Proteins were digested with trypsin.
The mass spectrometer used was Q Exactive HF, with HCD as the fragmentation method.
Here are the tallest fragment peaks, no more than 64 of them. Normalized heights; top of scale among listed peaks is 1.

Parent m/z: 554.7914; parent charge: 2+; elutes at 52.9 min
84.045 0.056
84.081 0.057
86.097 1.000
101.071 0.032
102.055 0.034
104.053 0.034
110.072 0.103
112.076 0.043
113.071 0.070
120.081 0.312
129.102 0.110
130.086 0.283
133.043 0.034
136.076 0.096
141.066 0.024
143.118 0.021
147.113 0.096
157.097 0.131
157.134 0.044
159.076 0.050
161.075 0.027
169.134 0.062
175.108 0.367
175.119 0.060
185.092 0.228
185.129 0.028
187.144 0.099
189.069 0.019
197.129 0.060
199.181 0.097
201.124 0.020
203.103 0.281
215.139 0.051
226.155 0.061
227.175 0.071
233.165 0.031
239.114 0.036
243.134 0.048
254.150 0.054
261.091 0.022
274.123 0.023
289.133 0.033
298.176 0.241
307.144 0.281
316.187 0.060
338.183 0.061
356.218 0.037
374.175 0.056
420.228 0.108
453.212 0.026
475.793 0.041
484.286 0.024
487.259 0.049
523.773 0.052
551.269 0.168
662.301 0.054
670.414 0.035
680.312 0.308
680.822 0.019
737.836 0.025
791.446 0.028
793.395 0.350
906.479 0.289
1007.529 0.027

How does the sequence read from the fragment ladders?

Precursor m/z 554.7914 at 2+ works out to 1107.568 Da neutral mass.

Start at 19.018 (water plus a proton) and follow the y series from the C-terminus:
y1 147.113: +128.095 = K
y2 307.144: +160.031 = C(+57.02)
y3 420.228: +113.084 = L/I
y4 551.269: +131.041 = M
y5 680.312: +129.043 = E
y6 793.395: +113.083 = L/I
y7 906.479: +113.084 = L/I
y8 1007.529: +101.050 = T
How far from the last y ion to MH+? 101.05 = T

With a proton (1.007) as the starting point, the b ladder from the N-terminus reads:
b2 203.103: +202.096 = tentatively A + M, or T + T, order unknown
b3 316.187: +113.084 = L/I

The spectrum matches TTLLEMLC(cam)K, whose calculated mass is 1107.567 Da. The steps do not tell L from I, so the letters chosen there are not shown by the ladders.

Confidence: 99%
Ions assigned:
86.097 imm L/I
175.108 a2
793.395 y6
680.312 y5
906.479 y7
130.086 y1-NH3
203.103 b2
307.144 y2
298.176 b3-H2O
185.092 b2-H2O
551.269 y4
129.102 y1-H2O
420.228 y3
187.144 TL-CO internal
199.181 LL-CO internal
147.113 y1
227.175 LL internal
197.129 TL-H2O internal
316.187 b3
84.081 imm K-NH3
374.175 LEM internal
84.045 imm E-H2O
662.301 y5-H2O
215.139 TL internal
487.259 LLEM internal
243.134 LE internal
356.218 LLE internal
102.055 imm E
133.043 imm C(cam)
104.053 imm M
289.133 y2-H2O
1007.529 y8
274.123 LC(cam) internal
261.091 EM internal